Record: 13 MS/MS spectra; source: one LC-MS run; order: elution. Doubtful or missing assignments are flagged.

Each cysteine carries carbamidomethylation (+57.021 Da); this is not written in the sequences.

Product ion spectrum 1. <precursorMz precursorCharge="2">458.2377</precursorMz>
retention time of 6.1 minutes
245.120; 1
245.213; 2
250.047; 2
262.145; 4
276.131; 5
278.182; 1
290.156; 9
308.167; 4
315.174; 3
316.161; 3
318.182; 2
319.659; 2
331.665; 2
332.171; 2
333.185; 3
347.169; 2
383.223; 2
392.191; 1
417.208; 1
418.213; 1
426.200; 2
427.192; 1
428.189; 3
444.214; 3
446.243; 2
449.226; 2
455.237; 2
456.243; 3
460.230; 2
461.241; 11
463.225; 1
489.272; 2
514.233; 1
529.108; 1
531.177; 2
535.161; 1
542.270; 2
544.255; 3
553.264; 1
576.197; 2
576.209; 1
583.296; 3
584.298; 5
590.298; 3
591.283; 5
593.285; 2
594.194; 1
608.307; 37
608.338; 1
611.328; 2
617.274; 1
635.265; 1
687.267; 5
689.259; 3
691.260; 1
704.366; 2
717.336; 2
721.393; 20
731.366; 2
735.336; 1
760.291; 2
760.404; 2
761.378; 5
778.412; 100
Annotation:
mz,ion
245.120,y2-NH3
262.145,y2
276.131,internal-FQ
290.156,b3-H2O
308.167,b3
315.174,y3-H2O
316.161,y3-NH3
333.185,y3
347.169,internal-FQA
444.214,y4-NH3
449.226,parent-H2O(2+)
455.237,b4
461.241,y4
583.296,b5
590.298,y5-H2O
591.283,y5-NH3
608.307,y5
704.366,y6-NH3
721.393,y6
760.404,y7-H2O
761.378,y7-NH3
778.412,y7
Rank 1: HGIFQASR, probability 0.99
Modified residues: none | Intensity explained: 74% | Residues whose order the peaks leave open: S7-R8

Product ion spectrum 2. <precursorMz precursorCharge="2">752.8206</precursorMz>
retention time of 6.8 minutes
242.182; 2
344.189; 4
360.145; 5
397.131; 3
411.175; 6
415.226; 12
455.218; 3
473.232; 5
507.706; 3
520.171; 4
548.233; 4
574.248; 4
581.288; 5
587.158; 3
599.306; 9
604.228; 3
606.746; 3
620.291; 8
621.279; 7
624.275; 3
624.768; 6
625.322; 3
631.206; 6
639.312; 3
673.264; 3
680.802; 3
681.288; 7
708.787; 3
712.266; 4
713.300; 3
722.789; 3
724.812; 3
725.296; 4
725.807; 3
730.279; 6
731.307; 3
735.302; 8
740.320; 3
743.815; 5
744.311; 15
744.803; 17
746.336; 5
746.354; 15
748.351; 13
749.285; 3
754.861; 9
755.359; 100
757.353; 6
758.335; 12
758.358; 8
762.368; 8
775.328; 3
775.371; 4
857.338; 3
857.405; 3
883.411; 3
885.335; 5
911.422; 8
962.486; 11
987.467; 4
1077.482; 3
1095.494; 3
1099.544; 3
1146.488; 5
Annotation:
mz,ion
344.189,y3
360.145,b4
455.218,y4-H2O
473.232,y4
507.706,b9-H2O(2+)
520.171,b5
620.291,y5
631.206,b6-H2O
680.802,y11(2+)
730.279,b7-H2O
740.320,y6-NH3
743.815,parent-H2O(2+)
744.311,parent-NH3(2+)
757.353,y6
885.335,b8
Rank 1: GSNTCEVHFENT(-18.01)K, probability 0.35; else other, probability 0.65

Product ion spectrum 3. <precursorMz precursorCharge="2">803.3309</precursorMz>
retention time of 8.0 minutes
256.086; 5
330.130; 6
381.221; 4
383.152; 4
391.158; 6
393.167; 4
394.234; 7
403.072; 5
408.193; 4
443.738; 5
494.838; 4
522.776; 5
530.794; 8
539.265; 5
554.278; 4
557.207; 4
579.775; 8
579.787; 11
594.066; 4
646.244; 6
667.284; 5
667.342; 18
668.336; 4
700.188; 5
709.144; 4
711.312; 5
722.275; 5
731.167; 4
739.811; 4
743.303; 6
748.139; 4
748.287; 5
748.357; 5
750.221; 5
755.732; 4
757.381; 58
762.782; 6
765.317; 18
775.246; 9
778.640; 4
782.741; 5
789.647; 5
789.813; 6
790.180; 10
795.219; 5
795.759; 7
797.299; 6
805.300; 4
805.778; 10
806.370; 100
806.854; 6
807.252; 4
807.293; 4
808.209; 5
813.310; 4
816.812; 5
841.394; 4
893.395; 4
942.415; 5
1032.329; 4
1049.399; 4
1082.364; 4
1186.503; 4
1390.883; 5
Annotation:
mz,ion
381.221,y3
646.244,b7-H2O
765.317,b8
841.394,y8
942.415,y9
Rank 1: GESFGGETSNSGDPHK, probability 0.35; else other, probability 0.65

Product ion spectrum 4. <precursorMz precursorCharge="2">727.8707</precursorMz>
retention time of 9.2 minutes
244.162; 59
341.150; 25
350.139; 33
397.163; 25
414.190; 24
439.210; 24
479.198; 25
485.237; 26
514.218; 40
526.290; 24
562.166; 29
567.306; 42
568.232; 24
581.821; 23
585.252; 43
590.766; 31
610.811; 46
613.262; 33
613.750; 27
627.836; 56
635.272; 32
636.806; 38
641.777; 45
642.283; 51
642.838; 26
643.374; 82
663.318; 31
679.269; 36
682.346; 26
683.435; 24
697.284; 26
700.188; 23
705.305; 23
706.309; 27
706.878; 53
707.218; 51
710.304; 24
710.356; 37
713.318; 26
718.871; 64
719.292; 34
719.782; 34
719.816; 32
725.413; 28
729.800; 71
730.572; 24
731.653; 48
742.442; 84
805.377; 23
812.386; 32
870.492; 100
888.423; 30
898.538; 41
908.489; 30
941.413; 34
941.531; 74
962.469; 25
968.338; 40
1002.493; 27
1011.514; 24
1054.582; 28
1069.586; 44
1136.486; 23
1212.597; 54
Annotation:
mz,ion
244.162,y2
514.218,b5
526.290,y9-H2O(2+)
568.232,b6-NH3
585.252,b6
627.836,y11(2+)
643.374,y5
713.318,b7
718.871,parent-H2O(2+)
725.413,y6-NH3
742.442,y6
812.386,b8
870.492,y7
941.413,b9
941.531,y8
1069.586,y9
Rank 1: AEGQQAQVEK(+43.01)VPK, probability 0.90
Modified residues: carbamylation on K10 | Intensity explained: 34% | Residues whose order the peaks leave open: A1-E2, G3-Q4, K10-V11, P12-K13

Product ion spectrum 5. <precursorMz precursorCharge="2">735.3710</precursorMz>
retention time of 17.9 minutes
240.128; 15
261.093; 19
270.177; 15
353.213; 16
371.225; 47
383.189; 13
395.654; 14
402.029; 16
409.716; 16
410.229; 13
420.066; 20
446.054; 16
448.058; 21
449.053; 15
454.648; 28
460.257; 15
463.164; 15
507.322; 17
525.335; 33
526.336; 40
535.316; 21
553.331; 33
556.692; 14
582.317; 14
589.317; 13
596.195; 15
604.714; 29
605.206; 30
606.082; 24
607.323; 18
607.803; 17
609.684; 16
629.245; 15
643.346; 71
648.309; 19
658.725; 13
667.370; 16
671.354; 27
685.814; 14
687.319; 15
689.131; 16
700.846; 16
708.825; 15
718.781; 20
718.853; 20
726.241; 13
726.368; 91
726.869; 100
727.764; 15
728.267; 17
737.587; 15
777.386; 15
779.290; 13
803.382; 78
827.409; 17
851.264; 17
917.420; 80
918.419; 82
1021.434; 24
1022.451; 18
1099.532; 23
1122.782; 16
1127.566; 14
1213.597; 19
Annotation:
mz,ion
353.213,b3-H2O
371.225,b3
525.335,a5
535.316,b5-H2O
553.331,b5
643.346,y6
648.309,b12(2+)
667.370,b6
726.368,parent-H2O(2+)
726.869,parent-NH3(2+)
803.382,y7
827.409,b7
917.420,y8
918.419,y8 isotope
1099.532,y10
Rank 1: EKLS(-18.01)INCPSQGVR, probability 0.40; else other, probability 0.60

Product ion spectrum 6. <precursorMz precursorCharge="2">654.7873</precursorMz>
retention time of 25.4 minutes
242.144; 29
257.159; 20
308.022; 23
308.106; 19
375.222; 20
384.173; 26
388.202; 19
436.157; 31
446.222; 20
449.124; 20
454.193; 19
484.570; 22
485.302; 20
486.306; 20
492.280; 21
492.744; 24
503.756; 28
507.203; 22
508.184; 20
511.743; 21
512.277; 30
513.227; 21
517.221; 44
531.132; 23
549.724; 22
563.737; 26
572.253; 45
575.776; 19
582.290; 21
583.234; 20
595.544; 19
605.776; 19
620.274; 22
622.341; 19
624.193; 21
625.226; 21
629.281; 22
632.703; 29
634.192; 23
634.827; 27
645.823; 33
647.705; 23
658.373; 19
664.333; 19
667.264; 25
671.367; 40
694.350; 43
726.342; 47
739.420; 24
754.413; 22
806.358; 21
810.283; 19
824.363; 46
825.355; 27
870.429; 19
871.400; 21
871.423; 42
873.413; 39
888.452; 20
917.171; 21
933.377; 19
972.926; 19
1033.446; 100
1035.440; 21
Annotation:
mz,ion
436.157,b3
517.221,y8(2+)
572.253,y9-H2O(2+)
583.234,b4
726.342,y6
873.413,y7
1033.446,y8
Rank 1: FQCFGLDEHR, probability 0.30; else other, probability 0.70

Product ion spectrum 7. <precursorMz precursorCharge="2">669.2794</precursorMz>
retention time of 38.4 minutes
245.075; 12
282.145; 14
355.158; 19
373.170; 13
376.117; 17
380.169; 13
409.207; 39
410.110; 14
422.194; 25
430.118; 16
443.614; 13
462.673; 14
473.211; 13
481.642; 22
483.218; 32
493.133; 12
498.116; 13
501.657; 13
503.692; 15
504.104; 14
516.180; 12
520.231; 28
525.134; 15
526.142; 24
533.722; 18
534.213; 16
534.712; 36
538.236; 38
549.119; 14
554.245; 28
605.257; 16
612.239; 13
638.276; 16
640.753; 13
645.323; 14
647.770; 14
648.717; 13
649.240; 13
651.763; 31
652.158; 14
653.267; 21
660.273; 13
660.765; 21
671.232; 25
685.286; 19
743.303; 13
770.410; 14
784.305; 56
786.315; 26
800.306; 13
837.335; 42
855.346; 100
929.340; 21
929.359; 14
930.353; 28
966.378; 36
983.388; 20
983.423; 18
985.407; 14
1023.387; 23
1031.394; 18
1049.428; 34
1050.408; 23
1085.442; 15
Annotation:
mz,ion
355.158,b4
409.207,y3
483.218,b5
520.231,y4-H2O
533.722,y9(2+)
538.236,y4
554.245,b6
653.267,y5
660.273,parent-H2O(2+)
660.765,parent-NH3(2+)
685.286,b7
784.305,y6
800.306,b8
837.335,y7-H2O
855.346,y7
929.359,b9
966.378,y8-NH3
983.423,y8
1049.428,y9-NH3
Rank 1: DGVT(-18.01)QAMDEFDK, probability 0.30; else D(-18.01)GVTQAMDEFDK, probability 0.05; else other, probability 0.65
The peaks do not settle the modification site.

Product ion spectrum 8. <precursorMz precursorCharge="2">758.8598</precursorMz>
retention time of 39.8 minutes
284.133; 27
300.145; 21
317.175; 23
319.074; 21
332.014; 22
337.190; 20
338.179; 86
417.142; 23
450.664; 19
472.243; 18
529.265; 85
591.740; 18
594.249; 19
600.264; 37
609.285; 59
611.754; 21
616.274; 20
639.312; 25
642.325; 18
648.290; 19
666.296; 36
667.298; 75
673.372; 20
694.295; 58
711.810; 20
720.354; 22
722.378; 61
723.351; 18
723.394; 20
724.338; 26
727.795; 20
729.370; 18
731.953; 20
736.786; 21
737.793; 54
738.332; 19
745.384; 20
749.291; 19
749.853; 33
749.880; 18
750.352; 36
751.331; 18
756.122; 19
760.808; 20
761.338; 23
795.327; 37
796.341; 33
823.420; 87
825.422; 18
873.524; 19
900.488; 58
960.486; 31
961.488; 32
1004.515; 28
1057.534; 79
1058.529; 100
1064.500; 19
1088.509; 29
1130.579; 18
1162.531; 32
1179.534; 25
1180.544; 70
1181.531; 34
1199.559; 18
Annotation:
mz,ion
338.179,y2
472.243,y8-NH3(2+)
529.265,y9(2+)
609.285,y10(2+)
666.296,a6
694.295,b6
722.378,y6
723.351,y12(2+)
749.853,parent-H2O(2+)
750.352,parent-NH3(2+)
795.327,b7
823.420,y7
960.486,y8
961.488,y8 isotope
1057.534,y9
1058.529,y9 isotope
1064.500,b10
1179.534,b11
1199.559,y10-H2O
Rank 1: AIDCPHTGIVDYR, probability 0.99
Modified residues: only the fixed ones | Intensity explained: 44% | Residues whose order the peaks leave open: I2-D3, G8-V10, Y12-R13

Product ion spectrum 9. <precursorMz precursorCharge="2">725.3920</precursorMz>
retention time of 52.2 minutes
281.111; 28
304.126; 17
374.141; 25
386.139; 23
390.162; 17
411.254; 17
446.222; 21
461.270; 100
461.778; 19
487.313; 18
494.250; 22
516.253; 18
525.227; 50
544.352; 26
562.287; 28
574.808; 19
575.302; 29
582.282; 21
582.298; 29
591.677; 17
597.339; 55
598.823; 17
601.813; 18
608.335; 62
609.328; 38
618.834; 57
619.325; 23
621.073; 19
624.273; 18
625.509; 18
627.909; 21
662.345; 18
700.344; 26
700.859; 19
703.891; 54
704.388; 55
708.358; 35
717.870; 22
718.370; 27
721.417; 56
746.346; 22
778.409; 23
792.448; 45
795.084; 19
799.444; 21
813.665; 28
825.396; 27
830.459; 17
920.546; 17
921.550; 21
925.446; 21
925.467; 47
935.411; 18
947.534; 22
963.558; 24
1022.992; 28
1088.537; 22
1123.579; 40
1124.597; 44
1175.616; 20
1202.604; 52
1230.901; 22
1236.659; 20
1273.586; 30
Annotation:
mz,ion
461.270,y5
516.253,internal-LCK(+43.01)A
562.287,y10(2+)
608.335,y6
618.834,y11(2+)
704.388,y7-NH3
721.417,y7
792.448,y8
963.558,y9
1123.579,y10
1236.659,y11
Rank 1: NVLCK(+43.01)AIFGVSAK, probability 0.90
Modified residues: carbamylation on K5 | Intensity explained: 27% | Residues whose order the peaks leave open: N1-V2, G9-K13

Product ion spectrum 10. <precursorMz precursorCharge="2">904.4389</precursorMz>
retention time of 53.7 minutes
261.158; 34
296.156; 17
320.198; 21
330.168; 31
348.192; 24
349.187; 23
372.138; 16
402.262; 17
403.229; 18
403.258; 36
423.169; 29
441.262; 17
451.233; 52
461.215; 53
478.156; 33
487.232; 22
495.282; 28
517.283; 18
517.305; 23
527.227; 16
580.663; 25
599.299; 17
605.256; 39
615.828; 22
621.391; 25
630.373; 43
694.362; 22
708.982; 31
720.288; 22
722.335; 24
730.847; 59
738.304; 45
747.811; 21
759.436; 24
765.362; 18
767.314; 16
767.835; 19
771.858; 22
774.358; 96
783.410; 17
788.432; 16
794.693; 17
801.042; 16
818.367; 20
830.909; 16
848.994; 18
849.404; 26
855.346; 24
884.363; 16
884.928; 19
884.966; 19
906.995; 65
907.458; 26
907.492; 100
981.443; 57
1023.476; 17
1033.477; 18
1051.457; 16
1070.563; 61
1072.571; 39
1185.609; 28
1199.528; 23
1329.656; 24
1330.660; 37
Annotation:
mz,ion
261.158,b2
320.198,a3
348.192,b3
402.262,y4
461.215,b4-H2O
517.305,y5
630.373,y6
720.288,b7-H2O
722.335,y14-NH3(2+)
730.847,y14(2+)
738.304,b7
765.362,y15-H2O(2+)
774.358,y15(2+)
830.909,y16(2+)
1070.563,y10
1185.609,y11
1329.656,y13
1330.660,y13 isotope
Rank 1: FLSMGSDPTNQIDALAK, probability 0.99
Modified residues: none | Intensity explained: 35% | Residues whose order the peaks leave open: G5-S6, P8-Q11, A14-K17

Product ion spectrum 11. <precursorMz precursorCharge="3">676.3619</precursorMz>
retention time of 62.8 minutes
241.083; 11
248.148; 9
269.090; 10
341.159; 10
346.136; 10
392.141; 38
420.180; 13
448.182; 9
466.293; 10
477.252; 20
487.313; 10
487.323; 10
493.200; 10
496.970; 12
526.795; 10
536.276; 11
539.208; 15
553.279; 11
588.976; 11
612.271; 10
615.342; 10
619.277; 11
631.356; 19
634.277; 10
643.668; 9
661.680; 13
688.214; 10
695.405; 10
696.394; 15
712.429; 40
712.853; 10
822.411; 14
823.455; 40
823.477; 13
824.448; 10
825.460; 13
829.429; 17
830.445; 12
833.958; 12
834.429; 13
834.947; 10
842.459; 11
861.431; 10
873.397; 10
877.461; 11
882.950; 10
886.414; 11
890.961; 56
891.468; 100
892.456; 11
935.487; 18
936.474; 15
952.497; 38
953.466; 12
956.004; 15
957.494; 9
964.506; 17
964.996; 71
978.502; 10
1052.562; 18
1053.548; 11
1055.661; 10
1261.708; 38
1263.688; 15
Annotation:
mz,ion
392.141,internal-FDE
487.323,y4
539.208,internal-FDEF
631.356,y11(2+)
695.405,y12(2+)
712.429,y6
823.455,y7
824.448,y14-H2O(2+)
890.961,y15(2+)
891.468,y15(2+) isotope
935.487,y8-NH3
952.497,y8
956.004,y16-NH3(2+)
964.506,y16(2+)
1261.708,y11
Rank 1: VFDEFKPLVEE(-18.01)PQNLIK, probability 0.60; else VFDEFKPLVE(-18.01)EPQNLIK, probability 0.25
The peaks do not settle the modification site.

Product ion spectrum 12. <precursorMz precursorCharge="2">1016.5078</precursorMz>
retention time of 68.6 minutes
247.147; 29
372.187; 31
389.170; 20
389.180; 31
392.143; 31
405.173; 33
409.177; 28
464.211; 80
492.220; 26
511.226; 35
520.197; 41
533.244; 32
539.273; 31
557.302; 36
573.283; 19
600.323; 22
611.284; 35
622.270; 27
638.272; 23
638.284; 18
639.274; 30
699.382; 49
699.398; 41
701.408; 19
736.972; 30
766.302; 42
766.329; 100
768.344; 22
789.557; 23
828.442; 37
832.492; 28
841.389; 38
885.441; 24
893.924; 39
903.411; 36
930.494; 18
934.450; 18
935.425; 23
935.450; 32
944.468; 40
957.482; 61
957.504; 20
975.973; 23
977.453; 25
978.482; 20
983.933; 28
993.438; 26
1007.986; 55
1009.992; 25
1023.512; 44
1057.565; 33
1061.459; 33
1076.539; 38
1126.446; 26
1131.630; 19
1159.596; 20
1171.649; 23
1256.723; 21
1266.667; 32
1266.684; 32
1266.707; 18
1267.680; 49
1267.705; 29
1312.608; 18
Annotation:
mz,ion
247.147,b2
638.284,b5
699.398,y6
766.329,b6
828.442,y7
957.482,y8
1007.986,parent-NH3(2+)
1266.684,y11
1267.680,y11 isotope
Rank 1: VFDEFQPLVEEPQN(+0.98)LVK, probability 0.50; else VFDEFQPLVEEPQ(+0.98)NLVK, probability 0.25; else other, probability 0.25
The peaks do not settle the modification site.

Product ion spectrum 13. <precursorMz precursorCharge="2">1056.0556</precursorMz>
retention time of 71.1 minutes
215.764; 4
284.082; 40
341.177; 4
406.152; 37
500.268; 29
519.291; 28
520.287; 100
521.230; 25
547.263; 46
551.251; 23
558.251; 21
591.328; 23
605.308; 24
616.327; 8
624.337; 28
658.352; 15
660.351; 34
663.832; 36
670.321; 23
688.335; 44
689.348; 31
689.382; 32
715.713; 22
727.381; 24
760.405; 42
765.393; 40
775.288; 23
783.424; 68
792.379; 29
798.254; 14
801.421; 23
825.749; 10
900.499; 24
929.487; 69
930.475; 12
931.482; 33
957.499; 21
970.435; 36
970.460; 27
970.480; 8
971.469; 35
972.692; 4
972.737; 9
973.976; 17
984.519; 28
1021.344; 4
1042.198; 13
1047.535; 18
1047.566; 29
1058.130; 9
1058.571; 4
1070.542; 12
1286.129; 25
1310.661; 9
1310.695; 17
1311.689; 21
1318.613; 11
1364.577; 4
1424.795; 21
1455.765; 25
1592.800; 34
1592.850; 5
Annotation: none made
Rank 1: no reliable match

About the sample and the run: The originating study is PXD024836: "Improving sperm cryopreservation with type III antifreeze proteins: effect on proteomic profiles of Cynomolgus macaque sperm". Conditions of this sample: organism: Macaca fascicularis; material: sperm. The peptides result from digestion with trypsin. Instrument = timsTOF Pro.